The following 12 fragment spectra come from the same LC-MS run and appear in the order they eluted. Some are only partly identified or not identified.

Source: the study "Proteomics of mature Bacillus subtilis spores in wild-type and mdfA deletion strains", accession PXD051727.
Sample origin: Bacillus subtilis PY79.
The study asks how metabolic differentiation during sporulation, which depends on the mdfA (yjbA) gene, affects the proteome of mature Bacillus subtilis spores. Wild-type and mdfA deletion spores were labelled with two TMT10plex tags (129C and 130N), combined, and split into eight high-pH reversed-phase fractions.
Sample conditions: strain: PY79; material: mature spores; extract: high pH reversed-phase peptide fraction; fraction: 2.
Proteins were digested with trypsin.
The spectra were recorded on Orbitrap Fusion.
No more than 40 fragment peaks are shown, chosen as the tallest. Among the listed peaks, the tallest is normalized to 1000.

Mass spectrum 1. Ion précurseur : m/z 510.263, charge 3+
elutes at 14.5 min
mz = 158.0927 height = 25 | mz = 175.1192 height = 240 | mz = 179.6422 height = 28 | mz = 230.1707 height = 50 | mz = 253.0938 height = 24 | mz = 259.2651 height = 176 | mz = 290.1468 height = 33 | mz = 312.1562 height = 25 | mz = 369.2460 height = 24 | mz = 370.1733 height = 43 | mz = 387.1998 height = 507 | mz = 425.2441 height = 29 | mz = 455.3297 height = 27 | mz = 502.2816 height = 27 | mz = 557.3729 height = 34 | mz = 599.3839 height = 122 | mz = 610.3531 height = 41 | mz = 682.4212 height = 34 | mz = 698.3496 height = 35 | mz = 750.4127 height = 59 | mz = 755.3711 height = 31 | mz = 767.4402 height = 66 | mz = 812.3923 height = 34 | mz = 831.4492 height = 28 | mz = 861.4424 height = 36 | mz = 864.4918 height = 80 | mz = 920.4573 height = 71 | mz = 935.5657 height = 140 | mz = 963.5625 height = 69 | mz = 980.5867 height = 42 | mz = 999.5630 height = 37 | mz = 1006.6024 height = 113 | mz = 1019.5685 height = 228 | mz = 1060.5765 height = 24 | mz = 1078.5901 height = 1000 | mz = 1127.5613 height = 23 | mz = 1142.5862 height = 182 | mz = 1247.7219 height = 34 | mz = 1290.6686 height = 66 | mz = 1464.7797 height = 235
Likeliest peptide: (+229.16)-RPGSM(+15.99)GPVDPN(+0.98)R (prob. 85%)
Modified residues: a TMT 6/10/11-plex tag on the N-terminus, oxidation on M5 and deamidation on N11
Peak labels: 158.0927 [y1-NH3] | 175.1192 [y1] | 230.1707 [tag ion] | 290.1468 [y2] | 312.1562 [internal PVD] | 370.1733 [y3-NH3] | 387.1998 [y3] | 455.3297 [a2] | 610.3531 [b4-NH3] | 698.3496 [y6] | 755.3711 [y7] | 767.4402 [b6-CH4SO] | 864.4918 [b7-CH4SO] | 963.5625 [b8-CH4SO] | 1078.5901 [b9-CH4SO] | 1142.5862 [b9] | 1290.6686 [b11-CH4SO]

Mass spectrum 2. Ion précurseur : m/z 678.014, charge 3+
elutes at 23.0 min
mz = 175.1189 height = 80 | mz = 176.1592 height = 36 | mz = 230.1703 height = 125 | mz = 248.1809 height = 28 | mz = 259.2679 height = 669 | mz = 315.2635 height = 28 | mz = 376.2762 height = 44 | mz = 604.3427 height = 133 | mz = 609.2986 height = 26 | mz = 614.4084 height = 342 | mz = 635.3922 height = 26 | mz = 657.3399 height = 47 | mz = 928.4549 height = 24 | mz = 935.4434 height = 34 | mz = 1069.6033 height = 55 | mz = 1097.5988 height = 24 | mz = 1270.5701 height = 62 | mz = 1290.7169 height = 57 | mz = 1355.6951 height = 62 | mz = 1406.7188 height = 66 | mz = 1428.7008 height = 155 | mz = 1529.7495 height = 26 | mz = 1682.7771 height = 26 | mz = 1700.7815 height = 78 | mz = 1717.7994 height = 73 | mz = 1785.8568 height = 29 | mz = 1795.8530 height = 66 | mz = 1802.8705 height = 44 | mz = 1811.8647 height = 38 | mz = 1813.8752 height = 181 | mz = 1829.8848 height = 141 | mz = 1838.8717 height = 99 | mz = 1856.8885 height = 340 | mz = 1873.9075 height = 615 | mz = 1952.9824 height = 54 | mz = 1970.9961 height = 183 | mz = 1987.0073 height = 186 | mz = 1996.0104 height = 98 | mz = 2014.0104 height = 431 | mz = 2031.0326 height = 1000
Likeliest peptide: unidentified

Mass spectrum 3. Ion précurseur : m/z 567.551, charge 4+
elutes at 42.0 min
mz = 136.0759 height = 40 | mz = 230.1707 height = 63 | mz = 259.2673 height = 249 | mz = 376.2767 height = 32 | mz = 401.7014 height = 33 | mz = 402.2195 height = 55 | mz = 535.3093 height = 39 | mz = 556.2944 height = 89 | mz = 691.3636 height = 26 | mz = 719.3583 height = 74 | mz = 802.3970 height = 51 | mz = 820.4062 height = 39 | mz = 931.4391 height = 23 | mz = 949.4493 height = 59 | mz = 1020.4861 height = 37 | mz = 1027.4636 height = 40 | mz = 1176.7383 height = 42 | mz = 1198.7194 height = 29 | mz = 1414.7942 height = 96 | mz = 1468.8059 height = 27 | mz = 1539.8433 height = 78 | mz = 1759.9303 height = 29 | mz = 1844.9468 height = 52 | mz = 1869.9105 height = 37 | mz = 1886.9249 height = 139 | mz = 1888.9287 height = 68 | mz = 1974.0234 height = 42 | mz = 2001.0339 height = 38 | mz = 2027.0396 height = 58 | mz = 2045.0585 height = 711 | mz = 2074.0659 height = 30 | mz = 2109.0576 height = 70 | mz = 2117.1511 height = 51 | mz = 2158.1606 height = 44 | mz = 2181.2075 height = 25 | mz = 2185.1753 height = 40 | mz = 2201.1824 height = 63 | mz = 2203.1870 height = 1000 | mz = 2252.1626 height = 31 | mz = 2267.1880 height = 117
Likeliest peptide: (+229.16)-EM(+15.99)FAETDETVNK(+229.16)K(+229.16) with a sodium ion in place of a proton (+21.982 Da) (unlocalised) (prob. 30%)
Peak labels: 230.1707 [tag ion] | 376.2767 [y1] | 1198.7194 [y6] | 1414.7942 [y8] | 2267.1880 [prec]

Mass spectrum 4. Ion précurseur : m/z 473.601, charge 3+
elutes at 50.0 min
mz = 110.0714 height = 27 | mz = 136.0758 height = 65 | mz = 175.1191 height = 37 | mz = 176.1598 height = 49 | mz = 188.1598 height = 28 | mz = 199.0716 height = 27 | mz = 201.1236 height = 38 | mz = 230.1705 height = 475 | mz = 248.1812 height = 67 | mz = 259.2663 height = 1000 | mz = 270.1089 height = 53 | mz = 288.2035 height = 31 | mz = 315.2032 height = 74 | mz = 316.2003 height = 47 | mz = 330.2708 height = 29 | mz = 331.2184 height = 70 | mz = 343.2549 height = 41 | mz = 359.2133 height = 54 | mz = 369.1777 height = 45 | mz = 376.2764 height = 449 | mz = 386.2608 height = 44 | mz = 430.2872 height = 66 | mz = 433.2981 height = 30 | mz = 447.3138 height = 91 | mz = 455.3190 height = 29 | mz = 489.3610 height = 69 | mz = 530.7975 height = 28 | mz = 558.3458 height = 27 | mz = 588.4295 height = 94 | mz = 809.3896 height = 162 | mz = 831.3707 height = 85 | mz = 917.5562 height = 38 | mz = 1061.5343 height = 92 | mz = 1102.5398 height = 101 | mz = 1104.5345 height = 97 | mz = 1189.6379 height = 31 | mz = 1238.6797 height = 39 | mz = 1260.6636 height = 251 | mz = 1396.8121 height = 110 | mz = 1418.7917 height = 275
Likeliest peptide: (+229.16)-LSQQSIDELR via the M+1 peak (prob. 60%)
Peak labels: 175.1191 [y1] | 230.1705 [tag ion] | 288.2035 [y2] | 343.2549 [b1] | 430.2872 [b2] | 558.3458 [b3]

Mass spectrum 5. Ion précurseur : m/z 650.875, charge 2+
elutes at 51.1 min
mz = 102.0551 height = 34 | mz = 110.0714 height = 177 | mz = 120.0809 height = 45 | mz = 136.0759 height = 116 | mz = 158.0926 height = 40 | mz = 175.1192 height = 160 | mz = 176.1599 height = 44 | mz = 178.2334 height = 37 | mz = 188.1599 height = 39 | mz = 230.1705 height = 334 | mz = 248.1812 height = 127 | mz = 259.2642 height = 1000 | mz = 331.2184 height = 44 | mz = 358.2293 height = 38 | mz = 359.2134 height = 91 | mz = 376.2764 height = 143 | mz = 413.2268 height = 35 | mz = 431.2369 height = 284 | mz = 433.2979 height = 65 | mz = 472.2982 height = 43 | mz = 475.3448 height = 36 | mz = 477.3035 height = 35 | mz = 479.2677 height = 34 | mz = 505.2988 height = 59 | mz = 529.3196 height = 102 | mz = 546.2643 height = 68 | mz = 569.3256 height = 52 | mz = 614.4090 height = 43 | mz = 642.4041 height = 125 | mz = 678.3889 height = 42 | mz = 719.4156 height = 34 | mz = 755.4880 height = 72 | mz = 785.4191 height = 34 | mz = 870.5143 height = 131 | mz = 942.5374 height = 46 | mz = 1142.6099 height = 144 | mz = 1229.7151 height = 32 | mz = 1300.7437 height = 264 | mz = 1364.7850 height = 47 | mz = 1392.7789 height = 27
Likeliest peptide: (+229.16)-ELGLLN(+0.98)QQR (prob. 99%)
Modified residues: a TMT 6/10/11-plex tag on the N-terminus and deamidation on N6
Peak labels: 102.0551 [imm. E] | 158.0926 [y1-NH3] | 175.1192 [y1] | 230.1705 [tag ion] | 331.2184 [a1] | 359.2134 [b1] | 413.2268 [y3-H2O] | 431.2369 [y3] | 472.2982 [b2] | 529.3196 [b3] | 546.2643 [y4] | 614.4090 [a4] | 642.4041 [b4] | 755.4880 [b5] | 870.5143 [b6] | 942.5374 [y8] | 1300.7437 [prec]

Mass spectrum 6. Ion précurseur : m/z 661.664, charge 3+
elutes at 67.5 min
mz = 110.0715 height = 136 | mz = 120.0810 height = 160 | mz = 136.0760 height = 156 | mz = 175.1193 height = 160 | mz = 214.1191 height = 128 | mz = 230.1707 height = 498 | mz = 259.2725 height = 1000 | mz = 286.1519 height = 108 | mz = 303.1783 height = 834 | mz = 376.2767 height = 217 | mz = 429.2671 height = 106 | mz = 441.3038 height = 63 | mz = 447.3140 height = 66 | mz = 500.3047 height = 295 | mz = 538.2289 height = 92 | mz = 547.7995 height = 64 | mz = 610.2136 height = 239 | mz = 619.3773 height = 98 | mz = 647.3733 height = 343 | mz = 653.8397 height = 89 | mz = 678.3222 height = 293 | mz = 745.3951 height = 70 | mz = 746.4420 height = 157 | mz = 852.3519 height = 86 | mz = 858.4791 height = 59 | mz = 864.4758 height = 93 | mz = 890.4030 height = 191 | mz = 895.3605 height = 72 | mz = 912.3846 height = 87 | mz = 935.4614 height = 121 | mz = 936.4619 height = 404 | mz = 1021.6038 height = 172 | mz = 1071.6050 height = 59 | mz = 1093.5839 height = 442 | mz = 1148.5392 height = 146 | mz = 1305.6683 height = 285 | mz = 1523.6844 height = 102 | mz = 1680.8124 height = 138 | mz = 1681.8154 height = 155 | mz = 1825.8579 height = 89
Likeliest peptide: (+229.16)-AGAAFVPIDPDYPDQR and a sodium ion in place of a proton (+21.982 Da), position not fixed by the fragments (prob. 90%)
Peak labels: 120.0810 [imm. F] | 136.0760 [imm. Y] | 175.1193 [y1] | 230.1707 [tag ion] | 286.1519 [y2-NH3] | 303.1783 [y2] | 429.2671 [b3] | 500.3047 [b4] | 619.3773 [a5] | 647.3733 [b5] | 678.3222 [y5] | 746.4420 [b6] | 890.4030 [y7] | 1093.5839 [b9] | 1305.6683 [b11] | 1680.8124 [b14] | 1681.8154 [b14 isotope]

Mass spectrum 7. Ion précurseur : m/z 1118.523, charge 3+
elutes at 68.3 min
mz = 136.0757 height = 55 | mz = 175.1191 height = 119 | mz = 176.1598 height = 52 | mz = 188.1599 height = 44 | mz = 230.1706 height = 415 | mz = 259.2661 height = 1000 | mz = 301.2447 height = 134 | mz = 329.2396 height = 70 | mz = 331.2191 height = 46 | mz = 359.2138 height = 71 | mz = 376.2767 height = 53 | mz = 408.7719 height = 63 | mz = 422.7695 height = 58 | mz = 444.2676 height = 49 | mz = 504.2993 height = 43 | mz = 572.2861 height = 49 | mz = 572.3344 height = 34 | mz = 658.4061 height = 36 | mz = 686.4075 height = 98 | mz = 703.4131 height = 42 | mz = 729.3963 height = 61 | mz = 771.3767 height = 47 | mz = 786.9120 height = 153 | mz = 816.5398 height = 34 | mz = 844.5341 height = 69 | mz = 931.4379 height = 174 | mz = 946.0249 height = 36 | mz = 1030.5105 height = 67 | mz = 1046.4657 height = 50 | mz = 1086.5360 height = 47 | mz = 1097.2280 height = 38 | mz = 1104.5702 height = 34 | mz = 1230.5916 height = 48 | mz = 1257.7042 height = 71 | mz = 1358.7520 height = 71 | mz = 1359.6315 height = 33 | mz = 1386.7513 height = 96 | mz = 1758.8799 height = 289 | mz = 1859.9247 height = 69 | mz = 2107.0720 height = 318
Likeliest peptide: (+229.16)-EAGK(+229.16)PW(+15.99)NEADADTAEAIDFM(+15.99)EYYAR (prob. 70%); or (+229.16)-EAGK(+229.16)P(+15.99)WNEADADTAEAIDFM(+15.99)EYYAR (prob. 5%)
These differ only in where the modification sits.
Peak labels (best match): 136.0757 [imm. Y] | 175.1191 [y1] | 230.1706 [tag ion] | 331.2191 [a1] | 359.2138 [b1] | 422.7695 [b4++] | 572.2861 [y4] | 572.3344 [b6++] | 729.3963 [b9++] | 786.9120 [b10++] | 816.5398 [a4] | 844.5341 [b4] | 931.4379 [y7-CH4SO] | 1030.5105 [b15++] | 1046.4657 [y8-CH4SO] | 1230.5916 [y10-CH4SO] | 1257.7042 [b7] | 1358.7520 [a8] | 1359.6315 [y11-CH4SO] | 1386.7513 [b8] | 1758.8799 [b12] | 1859.9247 [b13]

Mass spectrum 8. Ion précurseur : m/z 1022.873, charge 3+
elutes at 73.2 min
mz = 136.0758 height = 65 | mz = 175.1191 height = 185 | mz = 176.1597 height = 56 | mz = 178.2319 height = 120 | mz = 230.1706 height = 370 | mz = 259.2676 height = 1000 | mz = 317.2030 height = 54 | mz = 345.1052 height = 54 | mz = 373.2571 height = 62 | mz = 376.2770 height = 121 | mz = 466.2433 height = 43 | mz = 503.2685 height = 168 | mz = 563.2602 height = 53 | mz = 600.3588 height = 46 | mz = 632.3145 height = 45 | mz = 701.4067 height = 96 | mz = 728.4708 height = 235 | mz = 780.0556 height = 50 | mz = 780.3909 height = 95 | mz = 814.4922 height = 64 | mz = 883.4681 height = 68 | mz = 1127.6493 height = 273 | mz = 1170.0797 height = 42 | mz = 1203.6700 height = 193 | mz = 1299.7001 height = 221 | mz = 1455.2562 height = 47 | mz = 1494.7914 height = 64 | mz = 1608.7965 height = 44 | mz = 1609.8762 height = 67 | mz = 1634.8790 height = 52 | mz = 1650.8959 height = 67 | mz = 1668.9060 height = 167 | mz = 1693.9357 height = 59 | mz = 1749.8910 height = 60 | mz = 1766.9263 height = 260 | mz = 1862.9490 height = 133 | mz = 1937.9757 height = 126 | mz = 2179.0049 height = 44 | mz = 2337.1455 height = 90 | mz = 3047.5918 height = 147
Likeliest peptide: (+229.16)-SADEVK(+229.16)DYQRN(+0.98)GDGGGIDLLEVVR via the M+2 peak (prob. 90%)
Modified residues: a TMT 6/10/11-plex tag on the N-terminus, a TMT 6/10/11-plex tag on K6 and deamidation on N11
Peak labels: 136.0758 [imm. Y] | 175.1191 [y1] | 230.1706 [tag ion] | 317.2030 [b1] | 345.1052 [internal N(+0.98)GDG] | 373.2571 [y3] | 503.2685 [b3] | 563.2602 [internal DYQR] | 632.3145 [b4] | 701.4067 [internal DEVK(+229.16)] | 728.4708 [y6] | 883.4681 [b11++] | 1127.6493 [y11] | 1203.6700 [b7] | 1299.7001 [y13] | 1494.7914 [b9] | 1650.8959 [b10] | 1937.9757 [b13] | 2337.1455 [b18]

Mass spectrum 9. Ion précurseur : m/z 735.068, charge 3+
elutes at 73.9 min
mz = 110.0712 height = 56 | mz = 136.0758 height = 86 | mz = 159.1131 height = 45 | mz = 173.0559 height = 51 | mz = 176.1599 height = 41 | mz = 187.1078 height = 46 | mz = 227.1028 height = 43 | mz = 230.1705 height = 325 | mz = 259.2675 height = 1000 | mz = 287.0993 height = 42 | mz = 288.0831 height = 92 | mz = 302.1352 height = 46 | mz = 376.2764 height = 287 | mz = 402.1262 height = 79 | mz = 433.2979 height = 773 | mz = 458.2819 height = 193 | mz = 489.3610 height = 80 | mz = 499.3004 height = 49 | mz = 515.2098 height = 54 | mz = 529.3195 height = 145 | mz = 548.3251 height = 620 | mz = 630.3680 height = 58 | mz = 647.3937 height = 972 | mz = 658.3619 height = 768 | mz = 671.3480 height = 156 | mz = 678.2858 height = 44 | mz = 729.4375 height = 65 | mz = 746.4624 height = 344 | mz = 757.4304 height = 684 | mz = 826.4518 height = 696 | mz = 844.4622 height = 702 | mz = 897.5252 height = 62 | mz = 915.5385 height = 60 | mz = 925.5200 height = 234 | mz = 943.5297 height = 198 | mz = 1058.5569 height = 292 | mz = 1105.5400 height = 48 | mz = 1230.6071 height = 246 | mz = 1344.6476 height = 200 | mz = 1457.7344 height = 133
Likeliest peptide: (+229.16)-LDAEVSVDGN(+0.98)NLVVN(+0.98)GK(+229.16) (prob. 90%); or (+229.16)-LDAEVSVDGNN(+0.98)LVVN(+0.98)GK(+229.16) (prob. 5%)
These differ only in where the modification sits.
Modified residues: a TMT 6/10/11-plex tag on the N-terminus, deamidation on N10, deamidation on N15 and a TMT 6/10/11-plex tag on K17
Peak labels (best match): 159.1131 [internal VS-CO] | 173.0559 [internal DG] | 187.1078 [internal VS] | 230.1705 [tag ion] | 287.0993 [internal GN(+0.98)N] | 288.0831 [internal DGN(+0.98)] | 302.1352 [internal SVD] | 376.2764 [y1] | 402.1262 [internal DGN(+0.98)N] | 433.2979 [y2] | 458.2819 [b2] | 529.3195 [b3] | 548.3251 [y3] | 630.3680 [y4-NH3] | 647.3937 [y4] | 658.3619 [b4] | 729.4375 [y5-NH3] | 746.4624 [y5] | 757.4304 [b5] | 826.4518 [b6-H2O] | 844.4622 [b6] | 915.5385 [a7] | 925.5200 [b7-H2O] | 943.5297 [b7] | 1058.5569 [b8] | 1230.6071 [b10] | 1344.6476 [b11] | 1457.7344 [b12]

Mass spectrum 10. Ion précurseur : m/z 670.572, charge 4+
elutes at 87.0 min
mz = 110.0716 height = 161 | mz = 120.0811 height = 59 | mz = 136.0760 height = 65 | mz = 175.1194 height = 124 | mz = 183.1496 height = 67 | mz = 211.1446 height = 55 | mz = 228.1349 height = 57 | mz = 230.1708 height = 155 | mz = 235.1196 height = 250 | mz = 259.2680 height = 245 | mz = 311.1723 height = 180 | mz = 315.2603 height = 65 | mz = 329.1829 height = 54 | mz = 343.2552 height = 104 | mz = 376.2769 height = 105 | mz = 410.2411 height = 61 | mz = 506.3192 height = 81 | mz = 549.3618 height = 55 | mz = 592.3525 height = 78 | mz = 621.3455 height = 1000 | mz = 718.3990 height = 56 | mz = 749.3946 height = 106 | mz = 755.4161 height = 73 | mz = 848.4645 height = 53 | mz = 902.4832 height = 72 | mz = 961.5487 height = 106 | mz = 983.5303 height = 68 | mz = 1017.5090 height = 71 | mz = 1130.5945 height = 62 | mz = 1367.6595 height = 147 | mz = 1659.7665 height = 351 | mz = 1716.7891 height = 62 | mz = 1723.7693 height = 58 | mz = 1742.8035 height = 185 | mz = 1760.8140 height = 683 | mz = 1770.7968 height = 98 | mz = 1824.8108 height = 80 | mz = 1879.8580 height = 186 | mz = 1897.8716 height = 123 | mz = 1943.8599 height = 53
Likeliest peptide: (+229.16)-IYDPHTYEGM(+15.99)EDLVQAFVER plus a sodium ion in place of a proton (+21.982 Da), site not determined (prob. 90%)
Peak labels: 110.0716 [imm. H] | 120.0811 [imm. F] | 136.0760 [imm. Y] | 175.1194 [y1] | 228.1349 [internal VQ] | 230.1708 [tag ion] | 235.1196 [internal PH] | 311.1723 [y5++] | 315.2603 [a1] | 343.2552 [b1] | 506.3192 [b2] | 621.3455 [b3] | 718.3990 [b4] | 749.3946 [y6] | 848.4645 [y7] | 961.5487 [y8] | 1367.6595 [y12-CH4SO] | 1659.7665 [y14-CH4SO] | 1723.7693 [y14] | 1760.8140 [y15-CH4SO] | 1824.8108 [y15] | 1897.8716 [y16-CH4SO] | 1943.8599 [y16-H2O]

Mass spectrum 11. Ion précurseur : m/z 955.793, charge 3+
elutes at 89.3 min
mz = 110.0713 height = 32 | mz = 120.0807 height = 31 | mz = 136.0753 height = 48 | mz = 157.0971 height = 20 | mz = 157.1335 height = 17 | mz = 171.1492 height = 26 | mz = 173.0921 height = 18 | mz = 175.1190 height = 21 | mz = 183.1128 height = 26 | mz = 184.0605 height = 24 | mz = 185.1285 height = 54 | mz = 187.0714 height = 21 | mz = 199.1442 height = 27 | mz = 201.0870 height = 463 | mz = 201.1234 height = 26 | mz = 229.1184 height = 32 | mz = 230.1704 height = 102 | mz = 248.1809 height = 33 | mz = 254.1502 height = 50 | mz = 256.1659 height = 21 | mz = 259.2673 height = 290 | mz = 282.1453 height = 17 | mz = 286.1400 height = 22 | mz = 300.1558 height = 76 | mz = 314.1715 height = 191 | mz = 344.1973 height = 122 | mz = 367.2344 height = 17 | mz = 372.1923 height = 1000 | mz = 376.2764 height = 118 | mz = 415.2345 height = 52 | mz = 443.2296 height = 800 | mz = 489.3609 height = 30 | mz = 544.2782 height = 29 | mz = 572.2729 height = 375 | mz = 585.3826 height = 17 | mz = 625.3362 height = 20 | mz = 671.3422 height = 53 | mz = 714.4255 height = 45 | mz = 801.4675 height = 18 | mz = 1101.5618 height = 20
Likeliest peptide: (+229.16)-EILEFQ(+0.98)N(+0.98)ESTDAEEFM(+15.99)ESLK(+229.16) (prob. 20%); or (+229.16)-EILEFQN(+0.98)ESTDAEEFM(+15.99)ESLK(+229.16) via the M+1 peak (prob. 15%)
The 1 Da shift has two readings: isotope or deamidation.
Peak labels (best match): 120.0807 [imm. F] | 230.1704 [tag ion] | 376.2764 [y1] | 489.3609 [y2] | 585.3826 [b3] | 714.4255 [b4]

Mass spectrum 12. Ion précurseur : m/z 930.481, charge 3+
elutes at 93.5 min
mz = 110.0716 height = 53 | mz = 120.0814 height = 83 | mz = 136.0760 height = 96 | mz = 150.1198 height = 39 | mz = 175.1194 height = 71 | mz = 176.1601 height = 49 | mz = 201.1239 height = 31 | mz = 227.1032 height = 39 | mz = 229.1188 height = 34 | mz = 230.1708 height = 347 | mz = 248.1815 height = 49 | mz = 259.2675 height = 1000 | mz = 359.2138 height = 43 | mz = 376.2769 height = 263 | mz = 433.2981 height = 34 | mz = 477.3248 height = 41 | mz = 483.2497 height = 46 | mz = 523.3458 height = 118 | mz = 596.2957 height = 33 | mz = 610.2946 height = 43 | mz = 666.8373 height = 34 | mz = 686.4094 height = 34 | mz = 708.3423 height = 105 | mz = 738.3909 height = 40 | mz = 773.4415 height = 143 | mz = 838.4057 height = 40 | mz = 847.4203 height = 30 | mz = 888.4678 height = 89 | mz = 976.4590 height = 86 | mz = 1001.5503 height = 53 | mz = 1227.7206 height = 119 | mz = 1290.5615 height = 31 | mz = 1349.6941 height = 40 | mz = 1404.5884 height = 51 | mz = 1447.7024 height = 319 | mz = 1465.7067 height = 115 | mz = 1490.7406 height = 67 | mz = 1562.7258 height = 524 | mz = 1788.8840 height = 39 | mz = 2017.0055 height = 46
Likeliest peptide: (+229.16)-EAYDREPELDN(+0.98)LLLDSYFK(+229.16) (prob. 99%)
Modified residues: a TMT 6/10/11-plex tag on the N-terminus, deamidation on N11 and a TMT 6/10/11-plex tag on K19
Peak labels: 120.0814 [imm. F] | 136.0760 [imm. Y] | 201.1239 [internal LD-CO] | 227.1032 [internal EP] | 229.1188 [internal LD] | 230.1708 [tag ion] | 359.2138 [b1] | 376.2769 [y1] | 523.3458 [y2] | 610.2946 [b8++] | 666.8373 [b9++] | 686.4094 [y3] | 708.3423 [b4] | 773.4415 [y4] | 838.4057 [b12++] | 847.4203 [b5-NH3] | 888.4678 [y5] | 976.4590 [b6-NH3] | 1001.5503 [y6] | 1227.7206 [y8] | 1447.7024 [b10] | 1562.7258 [b11] | 1788.8840 [b13] | 2017.0055 [b15]